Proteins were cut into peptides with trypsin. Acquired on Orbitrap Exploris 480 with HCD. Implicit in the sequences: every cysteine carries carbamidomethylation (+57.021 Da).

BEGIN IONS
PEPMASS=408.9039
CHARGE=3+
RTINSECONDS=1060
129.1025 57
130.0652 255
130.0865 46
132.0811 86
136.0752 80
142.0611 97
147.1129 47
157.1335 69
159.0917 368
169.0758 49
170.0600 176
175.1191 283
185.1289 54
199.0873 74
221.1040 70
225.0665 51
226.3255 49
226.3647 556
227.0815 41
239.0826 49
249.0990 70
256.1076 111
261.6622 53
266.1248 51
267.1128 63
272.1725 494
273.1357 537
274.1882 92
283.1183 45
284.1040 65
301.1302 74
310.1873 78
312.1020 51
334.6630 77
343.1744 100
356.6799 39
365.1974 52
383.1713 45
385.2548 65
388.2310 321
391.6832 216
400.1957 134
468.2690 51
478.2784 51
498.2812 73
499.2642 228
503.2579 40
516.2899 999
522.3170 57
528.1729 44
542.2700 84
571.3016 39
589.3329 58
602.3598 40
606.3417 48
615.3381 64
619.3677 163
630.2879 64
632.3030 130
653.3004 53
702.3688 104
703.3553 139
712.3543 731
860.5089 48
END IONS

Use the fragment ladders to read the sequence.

At charge 3+, a precursor m/z of 408.9039 gives a neutral mass of 1223.690 Da.

y series, reading in from the C-terminus, initial value water plus a proton (19.018):
y1 175.1191: +156.1013 = R
y2 272.1725: +97.0534 = P
y3 385.2548: +113.0823 = L/I
y4 522.3170: +137.0622 = H
y5 619.3677: +97.0507 = P
y7 860.5089: +241.1412 = a gap that could be L/I + Q
Last y ion to MH+: 364.19 = an open gap

b ions read from the N-terminal end; the starting point is a proton (1.007):
b2 266.1248: +265.1175 = a gap that could be H + Q
b3 365.1974: +99.0726 = V
b4 478.2784: +113.0810 = L/I
b5 606.3417: +128.0633 = Q

Result: [265.1175 Da]VLQPHLPR, incomplete where a mass is shown. Each L may be isoleucine.

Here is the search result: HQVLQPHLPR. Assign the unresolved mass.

265.1175: HQ, 265.117 by calculation
Total: 1223.689 Da calculated, 1223.690 Da from the precursor.

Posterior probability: 0.99
Peak annotations: 272.17 y2; 175.12 y1; 619.37 y5; 310.19 y5^2+; 249.10 b2-NH3; 385.25 y3; 522.32 y4; 261.66 y4^2+; 365.20 b3; 468.27 b8-H2O^2+; 478.28 b4; 266.12 b2; 860.51 y7; 606.34 b5